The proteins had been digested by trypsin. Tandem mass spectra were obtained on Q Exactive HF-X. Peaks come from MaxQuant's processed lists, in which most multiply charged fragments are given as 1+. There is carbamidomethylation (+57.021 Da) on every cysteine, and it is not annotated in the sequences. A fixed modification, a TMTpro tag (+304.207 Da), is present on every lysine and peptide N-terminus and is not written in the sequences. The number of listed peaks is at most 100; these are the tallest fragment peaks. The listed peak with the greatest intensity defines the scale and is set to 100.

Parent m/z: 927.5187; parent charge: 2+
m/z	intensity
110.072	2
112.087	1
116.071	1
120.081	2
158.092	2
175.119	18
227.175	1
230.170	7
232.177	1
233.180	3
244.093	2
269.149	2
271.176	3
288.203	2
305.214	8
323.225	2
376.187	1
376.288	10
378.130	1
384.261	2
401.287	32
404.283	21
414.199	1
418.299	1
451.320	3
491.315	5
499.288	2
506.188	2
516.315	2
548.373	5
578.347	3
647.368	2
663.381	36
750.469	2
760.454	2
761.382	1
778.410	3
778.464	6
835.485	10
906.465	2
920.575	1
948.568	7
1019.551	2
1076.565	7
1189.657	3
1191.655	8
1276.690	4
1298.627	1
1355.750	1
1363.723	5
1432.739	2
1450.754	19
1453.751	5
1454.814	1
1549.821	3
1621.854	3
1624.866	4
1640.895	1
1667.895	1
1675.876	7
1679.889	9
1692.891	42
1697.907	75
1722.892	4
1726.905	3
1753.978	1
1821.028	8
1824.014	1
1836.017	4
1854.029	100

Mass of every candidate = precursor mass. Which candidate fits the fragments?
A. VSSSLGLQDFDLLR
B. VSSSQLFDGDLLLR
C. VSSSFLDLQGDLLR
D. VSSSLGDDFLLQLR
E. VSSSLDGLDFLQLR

Option A. Matched b and y fragment ions: 21 for A, 12 for B, 13 for C, 14 for D and 12 for E.

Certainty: 0.99
Annotated peaks: 1854.029 = prec, 663.381 = y5, 401.287 = y3, 404.283 = b1, 1450.754 = y13, 175.119 = y1, 376.288 = a1, 835.485 = b6, 305.214 = intact tag, 1191.655 = b9, 948.568 = b7, 1076.565 = y9, 778.464 = b5, 1453.751 = b11, 491.315 = b2, 1363.723 = y12, 1276.690 = y11, 778.410 = y6, 271.176 = y2-NH3, 578.347 = b3, 1549.821 = b12-NH3, 1189.657 = y10, 120.081 = Imm-F, 516.315 = y4, 1019.551 = y8, 288.203 = y2, 244.093 = int(QD), 506.188 = int(QDFD), 647.368 = b4-H2O, 499.288 = y4-NH3, 760.454 = b5-H2O, 906.465 = y7, 158.092 = y1-NH3, 750.469 = a5, 384.261 = y3-NH3, 1432.739 = y13-H2O, 761.382 = y6-NH3, 378.130 = int(DFD), 112.087 = Imm-R-NH3, 920.575 = a7, 376.187 = int(FDL), 227.175 = int(LL), 414.199 = int(GLQD)